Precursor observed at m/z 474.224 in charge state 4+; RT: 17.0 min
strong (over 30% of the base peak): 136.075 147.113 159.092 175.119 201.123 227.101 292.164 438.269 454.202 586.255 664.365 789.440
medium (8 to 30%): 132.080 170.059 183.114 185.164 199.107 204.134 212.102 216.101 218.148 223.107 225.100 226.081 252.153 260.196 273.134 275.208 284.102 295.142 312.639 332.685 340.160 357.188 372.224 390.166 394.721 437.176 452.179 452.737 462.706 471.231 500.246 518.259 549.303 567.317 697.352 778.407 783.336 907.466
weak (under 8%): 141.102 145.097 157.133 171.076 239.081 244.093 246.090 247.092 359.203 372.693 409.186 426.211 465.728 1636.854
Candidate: KGGNNDTNWENPEYKK, probability 0.99
Modified residues: none
Calculated monoisotopic mass: 1892.8653 Da
Precursor neutral mass: 1892.867 Da
Residues the ladder does not order: K1-N4, T7-E10
Identified fragments: immonium W = 159.092, y5 = 664.365, y1 = 147.113, b5-NH3 = 454.202, y3 = 438.269, b6 = 586.255, immonium Y = 136.075, b5 = 471.231, b4-NH3 = 340.160, PEY internal = 390.166, y5 2+ = 332.685, PEYK internal = 518.259, b4 = 357.188, y2 = 275.208, y6 = 778.407, b8-H2O = 783.336, y4-H2O = 549.303, y4 = 567.317

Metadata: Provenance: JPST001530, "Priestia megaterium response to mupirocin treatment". Material from Priestia megaterium NBRC 15308 = ATCC 14581 was analysed. Conditions of this sample: strain: NBRC 15308 (ATCC 14581). Peptides were produced with trypsin as the protease. The instrument was Q Exactive.